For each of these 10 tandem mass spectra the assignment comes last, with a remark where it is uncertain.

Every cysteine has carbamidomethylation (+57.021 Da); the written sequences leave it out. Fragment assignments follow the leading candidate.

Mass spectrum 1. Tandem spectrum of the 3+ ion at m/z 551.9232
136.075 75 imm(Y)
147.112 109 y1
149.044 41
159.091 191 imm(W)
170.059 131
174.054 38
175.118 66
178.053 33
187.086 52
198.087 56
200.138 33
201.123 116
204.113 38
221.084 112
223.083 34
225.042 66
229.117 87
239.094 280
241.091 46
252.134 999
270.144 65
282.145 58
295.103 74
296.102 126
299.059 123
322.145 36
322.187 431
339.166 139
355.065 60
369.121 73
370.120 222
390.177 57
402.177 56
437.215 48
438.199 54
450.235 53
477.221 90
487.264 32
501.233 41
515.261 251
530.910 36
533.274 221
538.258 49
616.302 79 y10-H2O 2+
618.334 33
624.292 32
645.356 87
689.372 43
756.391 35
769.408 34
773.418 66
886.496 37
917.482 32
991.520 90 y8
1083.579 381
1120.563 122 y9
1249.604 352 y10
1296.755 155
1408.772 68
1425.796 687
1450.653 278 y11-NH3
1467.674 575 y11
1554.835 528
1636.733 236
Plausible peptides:
1. WW[Dioxidation]EEERYPEGIK 40%

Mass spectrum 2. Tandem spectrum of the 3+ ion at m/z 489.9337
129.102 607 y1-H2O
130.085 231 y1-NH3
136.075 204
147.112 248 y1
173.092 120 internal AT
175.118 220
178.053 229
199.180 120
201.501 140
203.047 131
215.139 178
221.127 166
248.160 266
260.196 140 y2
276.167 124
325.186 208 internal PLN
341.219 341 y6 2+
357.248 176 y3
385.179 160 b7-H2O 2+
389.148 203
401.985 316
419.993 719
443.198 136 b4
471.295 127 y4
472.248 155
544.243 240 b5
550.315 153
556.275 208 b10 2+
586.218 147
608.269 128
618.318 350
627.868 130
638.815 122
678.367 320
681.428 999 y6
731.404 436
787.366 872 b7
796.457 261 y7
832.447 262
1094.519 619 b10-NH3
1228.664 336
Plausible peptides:
1. M[Oxidation]E[Dehydrated]IATKDPLNPIK 60%
2. M[Oxidation]EIAT[Dehydrated]KDPLNPIK 25%

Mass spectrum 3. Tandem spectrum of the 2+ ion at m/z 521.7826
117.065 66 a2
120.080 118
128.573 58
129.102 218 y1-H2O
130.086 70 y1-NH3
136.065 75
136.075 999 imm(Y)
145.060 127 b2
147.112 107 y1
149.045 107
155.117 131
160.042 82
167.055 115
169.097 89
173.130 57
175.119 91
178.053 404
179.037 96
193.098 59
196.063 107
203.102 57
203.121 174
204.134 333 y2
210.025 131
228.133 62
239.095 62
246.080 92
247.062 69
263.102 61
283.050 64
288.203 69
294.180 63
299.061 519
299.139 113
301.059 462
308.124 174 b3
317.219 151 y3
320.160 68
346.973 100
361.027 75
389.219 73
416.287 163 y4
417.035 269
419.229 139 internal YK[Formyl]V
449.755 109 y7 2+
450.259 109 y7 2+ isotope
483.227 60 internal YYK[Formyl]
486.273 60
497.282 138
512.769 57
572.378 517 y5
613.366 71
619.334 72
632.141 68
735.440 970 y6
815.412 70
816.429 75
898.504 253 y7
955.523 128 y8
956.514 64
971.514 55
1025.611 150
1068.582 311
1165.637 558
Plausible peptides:
1. SGYYK[Formyl]VLGK 90%

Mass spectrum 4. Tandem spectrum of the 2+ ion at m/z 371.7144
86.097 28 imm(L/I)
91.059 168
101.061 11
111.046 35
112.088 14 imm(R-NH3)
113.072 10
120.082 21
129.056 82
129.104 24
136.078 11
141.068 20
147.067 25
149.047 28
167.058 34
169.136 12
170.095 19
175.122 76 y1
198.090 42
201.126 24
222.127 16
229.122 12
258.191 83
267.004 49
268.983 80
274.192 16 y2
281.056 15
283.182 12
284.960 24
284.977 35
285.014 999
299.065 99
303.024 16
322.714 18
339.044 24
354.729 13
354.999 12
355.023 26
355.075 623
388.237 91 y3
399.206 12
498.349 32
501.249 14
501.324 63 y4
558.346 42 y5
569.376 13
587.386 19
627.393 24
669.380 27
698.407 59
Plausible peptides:
1. T[Dehydrated]TGINVR 20%
2. TT[Dehydrated]GINVR 20%

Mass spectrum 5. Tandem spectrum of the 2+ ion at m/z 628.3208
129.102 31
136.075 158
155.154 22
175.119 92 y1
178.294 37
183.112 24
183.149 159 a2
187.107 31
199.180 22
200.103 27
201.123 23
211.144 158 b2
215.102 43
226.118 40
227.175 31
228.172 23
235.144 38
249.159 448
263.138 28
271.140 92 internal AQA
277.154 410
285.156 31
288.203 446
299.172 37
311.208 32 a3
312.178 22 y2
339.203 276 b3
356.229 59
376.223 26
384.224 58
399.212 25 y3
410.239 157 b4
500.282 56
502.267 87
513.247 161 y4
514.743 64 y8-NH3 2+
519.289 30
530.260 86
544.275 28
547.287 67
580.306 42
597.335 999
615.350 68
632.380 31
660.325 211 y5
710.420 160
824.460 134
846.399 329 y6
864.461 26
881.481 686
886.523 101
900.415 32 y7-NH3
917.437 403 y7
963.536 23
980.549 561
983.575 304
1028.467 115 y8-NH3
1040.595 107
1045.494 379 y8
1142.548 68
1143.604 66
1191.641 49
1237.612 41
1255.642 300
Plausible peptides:
1. [Delta:H(2)C(2)]-LAQAWFNSHR 50%

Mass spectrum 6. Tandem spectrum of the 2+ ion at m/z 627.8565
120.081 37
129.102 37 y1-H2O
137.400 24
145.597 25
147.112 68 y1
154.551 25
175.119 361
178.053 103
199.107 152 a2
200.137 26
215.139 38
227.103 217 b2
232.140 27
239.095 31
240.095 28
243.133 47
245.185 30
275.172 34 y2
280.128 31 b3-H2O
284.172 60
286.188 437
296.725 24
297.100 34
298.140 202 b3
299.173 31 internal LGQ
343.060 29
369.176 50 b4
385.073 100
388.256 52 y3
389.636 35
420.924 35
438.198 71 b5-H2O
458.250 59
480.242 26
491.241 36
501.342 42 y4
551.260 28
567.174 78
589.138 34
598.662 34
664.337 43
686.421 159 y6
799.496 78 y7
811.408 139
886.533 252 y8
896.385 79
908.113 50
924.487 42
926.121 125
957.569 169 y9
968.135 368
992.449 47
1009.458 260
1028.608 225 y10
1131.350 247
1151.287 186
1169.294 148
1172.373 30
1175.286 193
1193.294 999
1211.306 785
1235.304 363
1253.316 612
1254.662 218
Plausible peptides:
1. [Delta:H(2)C(2)]-EAAASLGQILQK 85%

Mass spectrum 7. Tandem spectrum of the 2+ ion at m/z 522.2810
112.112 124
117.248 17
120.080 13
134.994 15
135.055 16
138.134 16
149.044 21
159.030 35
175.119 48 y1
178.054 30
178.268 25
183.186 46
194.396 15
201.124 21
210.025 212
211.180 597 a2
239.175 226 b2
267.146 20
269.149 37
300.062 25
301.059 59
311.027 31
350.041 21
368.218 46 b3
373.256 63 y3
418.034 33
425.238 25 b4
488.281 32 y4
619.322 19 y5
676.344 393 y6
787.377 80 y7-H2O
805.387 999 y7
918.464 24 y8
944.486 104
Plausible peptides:
1. [Delta:H(2)C(2)]-VLEGMDVVR 75%

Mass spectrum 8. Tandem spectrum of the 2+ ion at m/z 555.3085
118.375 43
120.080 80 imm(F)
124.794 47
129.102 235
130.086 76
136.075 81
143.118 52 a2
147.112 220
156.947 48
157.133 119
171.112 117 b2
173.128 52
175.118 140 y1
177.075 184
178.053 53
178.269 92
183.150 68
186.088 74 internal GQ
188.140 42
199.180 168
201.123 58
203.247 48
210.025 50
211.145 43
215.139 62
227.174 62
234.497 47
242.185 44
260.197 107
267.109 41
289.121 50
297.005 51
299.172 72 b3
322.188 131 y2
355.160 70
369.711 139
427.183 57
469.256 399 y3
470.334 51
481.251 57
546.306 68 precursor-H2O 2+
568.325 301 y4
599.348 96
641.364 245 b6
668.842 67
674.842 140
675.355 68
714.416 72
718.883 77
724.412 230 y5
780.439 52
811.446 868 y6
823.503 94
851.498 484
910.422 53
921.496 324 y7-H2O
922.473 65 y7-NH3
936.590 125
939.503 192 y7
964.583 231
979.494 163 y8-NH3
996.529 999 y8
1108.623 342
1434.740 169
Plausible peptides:
1. IGQSK[Formyl]VFFR 90%

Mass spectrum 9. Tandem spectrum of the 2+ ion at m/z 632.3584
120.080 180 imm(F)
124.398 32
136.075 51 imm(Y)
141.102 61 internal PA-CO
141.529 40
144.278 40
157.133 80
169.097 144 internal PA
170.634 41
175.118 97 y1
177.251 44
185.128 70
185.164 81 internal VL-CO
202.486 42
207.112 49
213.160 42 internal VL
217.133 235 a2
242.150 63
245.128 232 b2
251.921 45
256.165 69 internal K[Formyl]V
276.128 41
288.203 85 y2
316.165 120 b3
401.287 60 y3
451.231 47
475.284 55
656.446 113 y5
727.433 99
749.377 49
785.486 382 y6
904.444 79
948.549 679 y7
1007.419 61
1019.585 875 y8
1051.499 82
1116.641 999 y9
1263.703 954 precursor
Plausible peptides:
1. FPAYEK[Formyl]VLLR 90%

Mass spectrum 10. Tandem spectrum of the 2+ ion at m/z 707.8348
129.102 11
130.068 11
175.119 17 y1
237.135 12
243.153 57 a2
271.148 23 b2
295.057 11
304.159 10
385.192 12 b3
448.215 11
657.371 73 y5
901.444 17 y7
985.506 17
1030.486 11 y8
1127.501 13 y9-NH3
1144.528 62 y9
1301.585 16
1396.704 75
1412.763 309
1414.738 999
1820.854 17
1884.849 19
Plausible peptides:
1. [Delta:H(2)C(2)]-IMNEEDPEKQR 55%

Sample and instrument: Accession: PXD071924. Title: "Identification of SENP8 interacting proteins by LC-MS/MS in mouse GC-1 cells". Species of origin: Mus musculus. Protease: trypsin. Run on Orbitrap Fusion Lumos. The software merged each recognised isotope cluster into one peak at charge 1.